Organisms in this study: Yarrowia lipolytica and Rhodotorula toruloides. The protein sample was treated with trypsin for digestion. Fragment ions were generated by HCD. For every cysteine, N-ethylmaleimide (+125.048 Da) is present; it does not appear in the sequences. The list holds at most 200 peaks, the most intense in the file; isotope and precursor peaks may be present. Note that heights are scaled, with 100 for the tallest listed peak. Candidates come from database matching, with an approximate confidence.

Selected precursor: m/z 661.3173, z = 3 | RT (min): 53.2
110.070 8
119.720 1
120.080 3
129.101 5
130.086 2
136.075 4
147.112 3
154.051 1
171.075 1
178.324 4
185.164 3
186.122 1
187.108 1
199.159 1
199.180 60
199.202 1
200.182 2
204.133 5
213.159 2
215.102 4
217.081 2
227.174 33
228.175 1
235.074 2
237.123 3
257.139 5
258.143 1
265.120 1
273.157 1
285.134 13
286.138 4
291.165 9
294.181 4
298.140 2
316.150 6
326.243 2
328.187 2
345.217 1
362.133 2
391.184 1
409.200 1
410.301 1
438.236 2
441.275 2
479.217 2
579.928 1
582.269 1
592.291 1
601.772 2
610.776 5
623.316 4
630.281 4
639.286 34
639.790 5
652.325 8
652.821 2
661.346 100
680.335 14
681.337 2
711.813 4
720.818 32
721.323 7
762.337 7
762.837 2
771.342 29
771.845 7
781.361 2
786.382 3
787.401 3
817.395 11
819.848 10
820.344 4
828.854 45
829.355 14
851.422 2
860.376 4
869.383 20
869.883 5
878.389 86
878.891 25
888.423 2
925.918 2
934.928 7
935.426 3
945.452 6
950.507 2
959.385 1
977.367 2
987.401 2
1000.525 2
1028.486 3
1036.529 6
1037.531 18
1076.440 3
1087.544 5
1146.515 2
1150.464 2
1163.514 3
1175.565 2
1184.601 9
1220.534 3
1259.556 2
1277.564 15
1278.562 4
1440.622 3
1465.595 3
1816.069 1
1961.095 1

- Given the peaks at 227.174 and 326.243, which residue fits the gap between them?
  Peak-to-peak difference 99.069; matches valine (V), residue mass 99.068.

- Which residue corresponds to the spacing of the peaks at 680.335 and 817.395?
  The gap comes to 137.060. The residue that fits is histidine (H), residue mass 137.059.

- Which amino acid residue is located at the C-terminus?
  It is lysine (K).

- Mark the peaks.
  110.07,immonium H
120.08,immonium F
129.10,y(1)-H2O
130.09,y(1)-NH3
136.08,immonium Y
147.11,y(1)
185.16,internal-IV-CO
186.12,y(2)-H2O
187.11,y(2)-NH3
199.18,a(2)
200.18,a(2) iso1
204.13,y(2)
213.16,internal-IV
215.10,internal-VD
217.08,internal-DT
227.17,b(2)
237.12,internal-TY-CO
265.12,internal-TY
273.16,y(3)-H2O
291.17,y(3)
298.14,internal-VDT-H2O
316.15,internal-VDT
326.24,b(3)
328.19,internal-IVD
409.20,y(9) 2+
438.24,y(4)
441.28,b(4)
582.27,y(12) 2+
601.77,y(13)-H2O 2+
610.78,y(13) 2+
623.32,y(7)
630.28,y(14)-H2O 2+
639.29,y(14) 2+
639.79,y(14) 2+ iso1
680.34,y(8)
681.34,y(8) iso1
711.81,y(15)-H2O 2+
720.82,y(15) 2+
721.32,y(15) 2+ iso1
762.34,y(16)-H2O 2+
762.84,y(16)-H2O 2+ iso1
771.34,y(16) 2+
771.85,y(16) 2+ iso1
817.40,y(9)
819.85,y(17)-H2O 2+
820.34,y(17)-H2O 2+ iso1
828.85,y(17) 2+
829.36,y(17) 2+ iso1
869.38,y(18)-H2O 2+
869.88,y(18)-H2O 2+ iso1
878.39,y(18) 2+
878.89,y(18) 2+ iso1
888.42,y(10)
925.92,y(19)-H2O 2+
934.93,y(19) 2+
935.43,y(19) 2+ iso1
945.45,y(11)
1163.51,y(12)
1220.53,y(13)
1259.56,y(14)-H2O
1277.56,y(14)
1278.56,y(14) iso1
1440.62,y(15)

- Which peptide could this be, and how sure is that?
  IIVDTYGGW(diox)GAHGGGAFSGK [high]

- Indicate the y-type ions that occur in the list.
  y1, y2, y3, y4, y7, y8, y9, y10, y11, y12, y13, y14, y15, y16, y17, y18 and y19.

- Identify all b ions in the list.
  b2, b3 and b4.